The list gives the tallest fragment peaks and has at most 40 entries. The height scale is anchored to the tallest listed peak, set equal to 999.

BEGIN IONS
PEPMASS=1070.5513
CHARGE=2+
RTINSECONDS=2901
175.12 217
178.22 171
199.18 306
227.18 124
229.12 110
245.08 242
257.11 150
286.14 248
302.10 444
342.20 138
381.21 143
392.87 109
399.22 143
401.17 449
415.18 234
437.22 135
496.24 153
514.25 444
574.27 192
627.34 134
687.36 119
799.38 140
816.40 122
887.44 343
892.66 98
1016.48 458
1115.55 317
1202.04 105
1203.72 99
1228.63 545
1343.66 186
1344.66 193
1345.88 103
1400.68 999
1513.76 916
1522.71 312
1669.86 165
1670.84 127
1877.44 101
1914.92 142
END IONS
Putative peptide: IIDEGVLGDLVEAEIHFDR
Confidence: 0.99
Modified residues: none
Molecular formula: C95H150N24O32
Theoretical neutral mass: 2139.0848 Da
Intensity explained: 77%
Bonds covered: 15 of 18
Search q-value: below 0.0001
Observed mass: 2139.088 Da
Residues the ladder does not order: G5-V6, F17-D18
Annotated peaks:
175.12  y1
199.18  a2
227.18  b2
229.12  ID internal
245.08  DE internal
286.14  EGV internal
302.10  DEG internal
342.20  b3
399.22  EGVL internal
401.17  DEGV internal
415.18  IDEG internal
437.22  y3
574.27  y4
627.34  b6
687.36  y5
799.38  y6-NH3
816.40  y6
887.44  y7
1016.48  y8
1115.55  y9
1228.63  y10
1343.66  y11
1344.66  y11+i
1400.68  y12
1513.76  y13
1669.86  y15

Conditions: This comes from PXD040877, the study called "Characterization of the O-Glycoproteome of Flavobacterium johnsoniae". The sample derives from Flavobacterium johnsoniae UW101. Sample details: strain: UW101; extract: SDS-PAGE gel bands, trypsin digest. The sample was digested using trypsin. Spectrometer: Orbitrap Fusion Lumos.